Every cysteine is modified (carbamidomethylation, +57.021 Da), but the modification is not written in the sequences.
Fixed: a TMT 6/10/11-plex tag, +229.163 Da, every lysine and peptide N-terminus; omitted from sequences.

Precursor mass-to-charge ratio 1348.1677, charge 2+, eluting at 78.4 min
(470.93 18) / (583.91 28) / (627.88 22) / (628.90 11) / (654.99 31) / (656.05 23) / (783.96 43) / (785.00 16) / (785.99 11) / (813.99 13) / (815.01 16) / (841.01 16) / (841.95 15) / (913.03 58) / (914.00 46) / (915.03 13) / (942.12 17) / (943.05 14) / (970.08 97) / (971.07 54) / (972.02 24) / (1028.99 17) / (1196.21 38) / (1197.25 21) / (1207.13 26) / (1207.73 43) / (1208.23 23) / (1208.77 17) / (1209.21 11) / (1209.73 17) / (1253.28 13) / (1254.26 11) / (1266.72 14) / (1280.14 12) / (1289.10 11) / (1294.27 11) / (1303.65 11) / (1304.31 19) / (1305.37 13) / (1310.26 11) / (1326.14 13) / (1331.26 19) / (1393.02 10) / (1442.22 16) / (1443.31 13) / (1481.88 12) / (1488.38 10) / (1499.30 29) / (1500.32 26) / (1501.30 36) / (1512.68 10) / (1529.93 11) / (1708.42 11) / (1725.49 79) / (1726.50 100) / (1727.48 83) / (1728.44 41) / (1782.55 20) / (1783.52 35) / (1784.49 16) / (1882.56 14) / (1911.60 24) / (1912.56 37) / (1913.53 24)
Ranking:
1. VAALAEGEPEGPWMDVGQ[+0.9840]GPGLER 0.90
Elemental formula: C115[13C]4H184N29[15N]O39S | Intensity explained: 48% | Bond coverage: 11 of 23
Explained peaks:
b(3) 470.93
b(4) 583.91
y(6) 627.88
y(6) M+1 628.90
b(5) 654.99
y(8) 813.99
b(7) 841.01
y(9) 913.03
a(8) 942.12
b(8) 970.08
b(8) M+1 971.07
b(10) 1196.21
b(10) M+1 1197.25
b(11) 1253.28
b(11) M+1 1254.26
y(13) 1442.22
y(13) M+1 1443.31
y(14) 1499.30
y(14) M+1 1500.32
y(16)-NH3 1708.42
y(16) 1725.49
y(16) M+1 1726.50
b(15) 1782.55
y(18) 1911.60

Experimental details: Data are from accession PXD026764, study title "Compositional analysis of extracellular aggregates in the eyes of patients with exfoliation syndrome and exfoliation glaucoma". The sample was prepared from Homo sapiens. Sample details: material: lens capsule; fraction: 17% acetonitrile elution step. The protease used was trypsin. The measurements used Orbitrap Fusion as the mass spectrometer and CID for fragmentation. Fragment m/z values are accurate only to about 0.5.